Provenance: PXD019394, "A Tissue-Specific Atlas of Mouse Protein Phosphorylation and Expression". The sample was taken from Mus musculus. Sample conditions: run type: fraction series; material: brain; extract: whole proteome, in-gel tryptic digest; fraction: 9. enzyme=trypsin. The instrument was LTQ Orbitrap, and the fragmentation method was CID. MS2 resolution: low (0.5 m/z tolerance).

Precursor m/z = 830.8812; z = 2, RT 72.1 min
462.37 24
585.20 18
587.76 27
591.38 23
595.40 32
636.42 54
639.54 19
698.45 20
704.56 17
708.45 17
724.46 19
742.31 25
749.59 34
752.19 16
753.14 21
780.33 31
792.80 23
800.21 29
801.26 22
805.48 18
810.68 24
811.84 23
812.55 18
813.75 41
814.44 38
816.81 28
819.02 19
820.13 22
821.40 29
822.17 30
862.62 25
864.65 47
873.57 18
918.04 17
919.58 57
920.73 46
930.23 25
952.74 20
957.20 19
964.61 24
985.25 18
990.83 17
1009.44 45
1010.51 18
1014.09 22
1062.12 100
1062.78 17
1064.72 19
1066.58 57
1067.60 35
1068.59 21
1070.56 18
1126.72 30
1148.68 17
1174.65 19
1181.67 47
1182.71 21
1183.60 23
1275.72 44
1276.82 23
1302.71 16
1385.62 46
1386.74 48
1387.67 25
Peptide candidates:
1. TC[Propionamide]GFDFSGALEDISK (prob. 0.90)
Mods: propionamide on C2; Chemical formula: C72H109N17O26S; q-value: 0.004; Observed mass: 1659.748 Da; Order not shown by the fragments: G3-F4, S7-A9, D12-K15
Peak assignments: 462.37 y4, 591.38 y5, 595.40 b5, 704.56 y6, 742.31 b6, 780.33 y14²⁺, 822.17 precursor-H2O²⁺, 919.58 y9, 1066.58 y10, 1067.60 y10+i, 1070.56 b10, 1181.67 y11, 1182.71 y11+i, 1385.62 y13, 1386.74 y13+i